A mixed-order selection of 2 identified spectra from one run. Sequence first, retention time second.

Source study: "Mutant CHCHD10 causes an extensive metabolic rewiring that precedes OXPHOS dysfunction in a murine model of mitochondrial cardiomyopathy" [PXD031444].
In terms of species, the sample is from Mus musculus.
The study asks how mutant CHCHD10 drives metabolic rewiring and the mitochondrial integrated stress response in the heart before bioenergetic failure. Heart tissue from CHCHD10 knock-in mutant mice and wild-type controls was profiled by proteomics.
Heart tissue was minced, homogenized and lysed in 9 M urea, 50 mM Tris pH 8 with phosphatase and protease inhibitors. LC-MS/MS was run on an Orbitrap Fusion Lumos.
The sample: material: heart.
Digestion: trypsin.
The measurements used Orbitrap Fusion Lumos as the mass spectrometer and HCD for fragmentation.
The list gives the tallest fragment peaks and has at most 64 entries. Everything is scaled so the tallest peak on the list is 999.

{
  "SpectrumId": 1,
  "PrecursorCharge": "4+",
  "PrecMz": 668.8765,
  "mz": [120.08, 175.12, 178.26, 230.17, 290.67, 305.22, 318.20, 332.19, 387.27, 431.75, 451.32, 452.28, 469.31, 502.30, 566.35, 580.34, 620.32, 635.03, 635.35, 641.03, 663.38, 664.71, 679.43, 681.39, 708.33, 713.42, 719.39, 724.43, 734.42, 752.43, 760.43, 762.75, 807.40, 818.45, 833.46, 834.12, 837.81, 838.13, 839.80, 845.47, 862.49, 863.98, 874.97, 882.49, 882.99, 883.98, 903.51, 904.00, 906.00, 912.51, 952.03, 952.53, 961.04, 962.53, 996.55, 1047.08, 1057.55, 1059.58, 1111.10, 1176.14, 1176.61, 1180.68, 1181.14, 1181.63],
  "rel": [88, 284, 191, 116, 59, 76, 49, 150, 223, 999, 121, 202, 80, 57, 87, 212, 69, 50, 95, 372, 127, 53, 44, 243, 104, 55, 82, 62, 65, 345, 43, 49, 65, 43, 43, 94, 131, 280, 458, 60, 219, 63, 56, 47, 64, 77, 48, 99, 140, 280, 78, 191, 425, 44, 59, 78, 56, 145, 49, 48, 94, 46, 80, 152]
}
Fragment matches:
| m/z | ion |
|---|---|
| 120.08 | F immonium |
| 175.12 | y1 |
| 305.22 | tag ion |
| 387.27 | y3 |
| 431.75 | y7++ |
| 452.28 | b1 |
| 502.30 | y4 |
| 580.34 | b2 |
| 641.03 | y14+++ |
| 663.38 | b3-H2O |
| 664.71 | y15+++ |
| 681.39 | b3 |
| 724.43 | a4 |
| 734.42 | b4-H2O |
| 752.43 | b4 |
| 762.75 | b15+++ |
| 833.46 | b17+++ |
| 845.47 | y7-NH3 |
| 862.49 | y7 |
| 863.98 | y12++ |
| 903.51 | y13-H2O++ |
| 904.00 | y13-NH3++ |
| 906.00 | b11++ |
| 912.51 | y13++ |
| 952.03 | y14-H2O++ |
| 952.53 | y14-NH3++ |
| 961.04 | y14++ |
| 962.53 | int PGK(tmtpro)YPN(deam) |
| 996.55 | y15++ |
| 1047.08 | y16++ |
| 1057.55 | y9-NH3 |
| 1111.10 | y17++ |
Best match: (tmtpro)-FQTAPPGK(tmtpro)YPN(deam)GFRDVLR
Match confidence: 0.99
Elution time: 62.1 minutes

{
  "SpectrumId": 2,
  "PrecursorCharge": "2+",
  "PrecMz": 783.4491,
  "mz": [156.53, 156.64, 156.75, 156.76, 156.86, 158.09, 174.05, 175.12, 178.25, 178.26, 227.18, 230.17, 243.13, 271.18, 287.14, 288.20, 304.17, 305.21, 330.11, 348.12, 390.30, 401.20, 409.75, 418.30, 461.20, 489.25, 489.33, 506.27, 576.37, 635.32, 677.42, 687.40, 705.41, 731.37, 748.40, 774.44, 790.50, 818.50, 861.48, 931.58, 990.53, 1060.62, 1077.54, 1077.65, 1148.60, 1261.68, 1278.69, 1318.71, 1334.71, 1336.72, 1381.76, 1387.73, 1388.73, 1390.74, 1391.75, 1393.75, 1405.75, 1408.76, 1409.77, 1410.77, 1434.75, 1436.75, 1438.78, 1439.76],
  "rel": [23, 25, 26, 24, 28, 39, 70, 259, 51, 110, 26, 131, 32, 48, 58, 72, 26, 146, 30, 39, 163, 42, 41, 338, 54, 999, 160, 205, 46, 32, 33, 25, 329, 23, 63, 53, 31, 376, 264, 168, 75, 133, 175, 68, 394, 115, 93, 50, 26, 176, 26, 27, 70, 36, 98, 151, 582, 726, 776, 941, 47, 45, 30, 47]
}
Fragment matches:
| m/z | ion |
|---|---|
| 158.09 | y1-NH3 |
| 175.12 | y1 |
| 227.18 | int LL |
| 243.13 | int EL |
| 271.18 | y2-NH3 |
| 288.20 | y2 |
| 305.21 | tag ion |
| 330.11 | int EW(diox)-H2O |
| 348.12 | int EW(diox) |
| 390.30 | a1 |
| 401.20 | int ASEL |
| 418.30 | b1 |
| 461.20 | int LEW(diox) |
| 489.25 | y3-NH3 |
| 489.33 | b2 |
| 506.27 | y3 |
| 576.37 | b3 |
| 635.32 | y4 |
| 677.42 | a4 |
| 687.40 | b4-H2O |
| 705.41 | b4 |
| 731.37 | y5-NH3 |
| 748.40 | y5 |
| 774.44 | parent-H2O++ |
| 790.50 | a5 |
| 818.50 | b5 |
| 861.48 | y6 |
| 931.58 | b6 |
| 990.53 | y7 |
| 1060.62 | b7 |
| 1148.60 | y9 |
| 1278.69 | b8 |
Best match: (tmtpro)-LASELLEW(diox)IR
Match confidence: 0.90
Elution time: 115.9 minutes